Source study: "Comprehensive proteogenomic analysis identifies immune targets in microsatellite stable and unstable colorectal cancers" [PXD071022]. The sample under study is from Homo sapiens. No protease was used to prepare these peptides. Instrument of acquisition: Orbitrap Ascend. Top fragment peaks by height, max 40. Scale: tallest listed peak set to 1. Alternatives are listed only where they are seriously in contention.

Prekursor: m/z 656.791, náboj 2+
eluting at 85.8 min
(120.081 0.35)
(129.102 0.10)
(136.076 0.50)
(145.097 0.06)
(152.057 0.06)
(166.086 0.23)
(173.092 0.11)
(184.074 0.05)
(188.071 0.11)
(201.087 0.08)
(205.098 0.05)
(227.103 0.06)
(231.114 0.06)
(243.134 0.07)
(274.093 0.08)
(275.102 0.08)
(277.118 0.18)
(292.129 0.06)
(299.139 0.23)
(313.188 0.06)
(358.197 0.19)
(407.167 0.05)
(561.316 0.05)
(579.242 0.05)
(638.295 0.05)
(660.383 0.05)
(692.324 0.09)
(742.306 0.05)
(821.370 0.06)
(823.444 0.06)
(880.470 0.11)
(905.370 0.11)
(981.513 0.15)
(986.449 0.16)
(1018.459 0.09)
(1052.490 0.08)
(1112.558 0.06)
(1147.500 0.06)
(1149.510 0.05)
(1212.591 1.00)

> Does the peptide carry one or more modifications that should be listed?
No modifications to list.

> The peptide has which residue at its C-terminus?
The residue is phenylalanine (F).

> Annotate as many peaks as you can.
166.09 is y1 +F | 986.45 is y8 | 1149.51 is y9 +Y | 742.31 is b6 | 905.37 is b7 +Y | 1018.46 is b8 +I | 1147.50 is b9 +E | 277.12 is y2-H2O | 299.14 is a2 | 120.08 is imm F | 136.08 is imm Y

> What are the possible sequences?
YYDGKDYIEF 99%

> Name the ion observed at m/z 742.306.
The peak at m/z 742.306 comes from b6, that is, the first 6 residues (YYDGKD), charge 1+.

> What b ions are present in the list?
b6, b7, b8 and b9.

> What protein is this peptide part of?
Zinc-alpha-2-glycoprotein (AZGP1, P25311), residues 138 to 147.